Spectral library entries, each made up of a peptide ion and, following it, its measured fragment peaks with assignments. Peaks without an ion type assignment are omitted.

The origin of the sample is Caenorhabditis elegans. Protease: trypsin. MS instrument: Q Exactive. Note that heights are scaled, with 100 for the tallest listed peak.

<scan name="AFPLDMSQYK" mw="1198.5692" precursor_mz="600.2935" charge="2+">
<peaks>
<pt mz="86.097" intensity="100" label="imm(L/I)"/>
<pt mz="101.071" intensity="30" label="imm(Q)"/>
<pt mz="120.081" intensity="82" label="imm(F)"/>
<pt mz="136.076" intensity="47" label="imm(Y)"/>
<pt mz="191.118" intensity="56" label="a2"/>
<pt mz="310.175" intensity="9" label="y2"/>
<pt mz="326.171" intensity="15" label="internal PLD"/>
<pt mz="491.239" intensity="63" label="y8^2"/>
<pt mz="525.265" intensity="9" label="y4"/>
<pt mz="656.304" intensity="9" label="y5"/>
<pt mz="672.295" intensity="2" label="internal PLDMSQ"/>
<pt mz="771.334" intensity="43" label="y6"/>
<pt mz="884.418" intensity="21" label="y7"/>
<pt mz="981.462" intensity="15" label="y8"/>
</peaks>
</scan>
Match probability: 0.99

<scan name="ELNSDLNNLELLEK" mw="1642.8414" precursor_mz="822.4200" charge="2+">
<peaks>
<pt mz="215.139" intensity="100" label="a2"/>
<pt mz="243.134" intensity="30" label="b2"/>
<pt mz="316.149" intensity="12" label="internal SDL"/>
<pt mz="339.166" intensity="56" label="b3-18"/>
<pt mz="389.236" intensity="14" label="y3"/>
<pt mz="426.194" intensity="23" label="b4-18"/>
<pt mz="502.323" intensity="64" label="y4"/>
<pt mz="541.221" intensity="18" label="b5-18"/>
<pt mz="631.372" intensity="16" label="y5"/>
<pt mz="744.444" intensity="19" label="y6"/>
<pt mz="972.536" intensity="67" label="y8"/>
<pt mz="1085.624" intensity="29" label="y9"/>
<pt mz="1200.646" intensity="28" label="y10"/>
<pt mz="1287.667" intensity="28" label="y11"/>
</peaks>
</scan>
Match probability: 0.90

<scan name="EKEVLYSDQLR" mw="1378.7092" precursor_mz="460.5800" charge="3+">
<peaks>
<pt mz="101.072" intensity="17" label="imm(Q)"/>
<pt mz="136.076" intensity="100" label="imm(Y)"/>
<pt mz="175.119" intensity="15" label="y1"/>
<pt mz="240.134" intensity="10" label="b2-18"/>
<pt mz="258.144" intensity="12" label="b2"/>
<pt mz="288.202" intensity="4" label="y2"/>
<pt mz="399.232" intensity="3" label="y3-17"/>
<pt mz="416.262" intensity="23" label="y3"/>
<pt mz="468.245" intensity="10" label="b4-18"/>
<pt mz="513.277" intensity="3" label="y4-18"/>
<pt mz="531.289" intensity="17" label="y4"/>
<pt mz="581.328" intensity="5" label="b5-18"/>
<pt mz="618.320" intensity="52" label="y5"/>
<pt mz="763.368" intensity="10" label="y6-18"/>
<pt mz="781.383" intensity="17" label="y6"/>
</peaks>
</scan>
Match probability: 0.99

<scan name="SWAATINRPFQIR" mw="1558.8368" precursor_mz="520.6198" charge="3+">
<peaks>
<pt mz="120.081" intensity="10" label="imm(F)"/>
<pt mz="158.093" intensity="4" label="y1-17"/>
<pt mz="175.119" intensity="6" label="y1"/>
<pt mz="244.129" intensity="3" label="internal AAT"/>
<pt mz="246.124" intensity="28" label="a2"/>
<pt mz="274.118" intensity="19" label="b2"/>
<pt mz="345.155" intensity="4" label="b3"/>
<pt mz="465.765" intensity="2" label="y7^2"/>
<pt mz="572.833" intensity="10" label="y9^2"/>
<pt mz="608.351" intensity="27" label="y10^2"/>
<pt mz="634.869" intensity="4" label="y11-18^2"/>
<pt mz="643.870" intensity="100" label="y11^2"/>
<pt mz="660.383" intensity="7" label="y5"/>
<pt mz="736.909" intensity="3" label="y12^2"/>
<pt mz="913.494" intensity="5" label="y7-17"/>
</peaks>
</scan>
Match probability: 0.99